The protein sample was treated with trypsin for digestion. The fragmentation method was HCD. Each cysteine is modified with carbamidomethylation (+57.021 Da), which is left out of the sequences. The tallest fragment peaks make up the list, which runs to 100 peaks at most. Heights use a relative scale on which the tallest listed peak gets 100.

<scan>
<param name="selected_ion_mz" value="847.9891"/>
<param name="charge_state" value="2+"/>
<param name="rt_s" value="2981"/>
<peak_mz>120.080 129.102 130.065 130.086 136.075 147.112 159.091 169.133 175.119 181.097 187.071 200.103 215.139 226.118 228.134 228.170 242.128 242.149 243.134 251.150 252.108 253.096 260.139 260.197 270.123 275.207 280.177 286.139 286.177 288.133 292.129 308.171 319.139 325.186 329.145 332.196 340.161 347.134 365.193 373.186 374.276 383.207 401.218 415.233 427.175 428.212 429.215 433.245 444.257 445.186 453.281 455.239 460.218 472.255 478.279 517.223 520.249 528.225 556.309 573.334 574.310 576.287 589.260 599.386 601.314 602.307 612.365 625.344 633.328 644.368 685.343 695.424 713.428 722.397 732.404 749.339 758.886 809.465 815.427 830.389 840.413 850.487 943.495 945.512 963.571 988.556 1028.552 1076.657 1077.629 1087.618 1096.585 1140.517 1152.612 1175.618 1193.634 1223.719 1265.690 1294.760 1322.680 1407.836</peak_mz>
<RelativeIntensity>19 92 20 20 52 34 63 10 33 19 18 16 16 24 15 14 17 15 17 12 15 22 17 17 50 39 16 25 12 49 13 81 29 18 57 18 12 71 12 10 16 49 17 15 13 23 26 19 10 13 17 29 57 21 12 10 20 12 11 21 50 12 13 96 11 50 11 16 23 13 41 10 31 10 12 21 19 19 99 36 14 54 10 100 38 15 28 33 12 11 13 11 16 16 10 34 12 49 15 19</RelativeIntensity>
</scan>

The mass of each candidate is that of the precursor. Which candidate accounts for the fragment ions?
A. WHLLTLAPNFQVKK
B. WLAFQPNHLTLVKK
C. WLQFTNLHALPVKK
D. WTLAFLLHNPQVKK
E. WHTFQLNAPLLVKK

Candidate D. Matched b and y ions by option: 5 for A, 3 for B, 3 for C, 18 for D and 3 for E.

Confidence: high
Fragment annotation:
| m/z | ion |
|---|---|
| 120.080 | Imm-F |
| 129.102 | y1-H2O |
| 130.086 | y1-NH3 |
| 147.112 | y1 |
| 159.091 | Imm-W |
| 260.139 | a2 |
| 270.123 | b2-H2O |
| 275.207 | y2 |
| 286.177 | int TLA |
| 288.133 | b2 |
| 325.186 | int PQV |
| 332.196 | int LAF |
| 340.161 | int NPQ |
| 365.193 | int LHN |
| 374.276 | y3 |
| 383.207 | b3-H2O |
| 401.218 | b3 |
| 433.245 | int TLAF |
| 444.257 | a4 |
| 453.281 | int PQVK |
| 472.255 | b4 |
| 478.279 | int LLHN |
| 599.386 | y5 |
| 601.314 | b5-H2O |
| 612.365 | y10^2 |
| 713.428 | y6 |
| 732.404 | b6 |
| 850.487 | y7 |
| 963.571 | y8 |
| 1076.657 | y9 |
| 1096.585 | b9 |
| 1193.634 | b10 |
| 1223.719 | y10 |
| 1294.760 | y11 |
| 1407.836 | y12 |